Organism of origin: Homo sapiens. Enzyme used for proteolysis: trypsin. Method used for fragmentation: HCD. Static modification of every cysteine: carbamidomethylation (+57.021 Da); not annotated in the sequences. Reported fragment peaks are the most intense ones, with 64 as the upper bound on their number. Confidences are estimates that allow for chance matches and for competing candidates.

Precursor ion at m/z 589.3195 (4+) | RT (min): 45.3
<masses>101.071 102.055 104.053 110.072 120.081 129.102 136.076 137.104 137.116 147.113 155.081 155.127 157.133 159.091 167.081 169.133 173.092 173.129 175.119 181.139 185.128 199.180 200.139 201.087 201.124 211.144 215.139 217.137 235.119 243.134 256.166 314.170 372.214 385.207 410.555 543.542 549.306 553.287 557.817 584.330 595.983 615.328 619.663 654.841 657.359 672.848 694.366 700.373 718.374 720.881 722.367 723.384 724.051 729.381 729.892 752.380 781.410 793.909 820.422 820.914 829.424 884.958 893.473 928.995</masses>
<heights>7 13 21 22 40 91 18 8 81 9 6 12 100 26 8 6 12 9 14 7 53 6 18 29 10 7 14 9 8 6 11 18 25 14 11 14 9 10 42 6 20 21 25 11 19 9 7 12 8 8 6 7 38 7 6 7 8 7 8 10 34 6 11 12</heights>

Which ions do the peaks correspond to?
  175.119 y1
  557.817 y9^2+
  372.214 y9^3+
  615.328 y10^2+
  410.555 y10^3+
  672.848 y11^2+
  729.381 y12^2+
  793.909 y13^2+
  829.424 y14^2+
  553.287 y14^3+
  893.473 y15^2+
  595.983 y15^3+
  928.995 y16^2+
  619.663 y16^3+
  657.359 y17^3+
  700.373 y18^3+
  724.051 y19^3+
  185.128 b2
  256.166 b3
  385.207 b4
  549.306 y9-NH3^2+
  820.422 y14-H2O^2+
  820.914 y14-NH3^2+
  884.958 y15-NH3^2+
  157.133 a2
  173.092 int. AE-CO
  200.139 int. AK
  201.087 int. AE
  215.139 int. EI-CO
  243.134 int. EI
  314.170 int. LAE
  101.071 imm(Q)
  102.055 imm(E)
  104.053 imm(M)

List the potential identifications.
{"ALAEIAKAELDDTPMRGRQLR": "near certain"}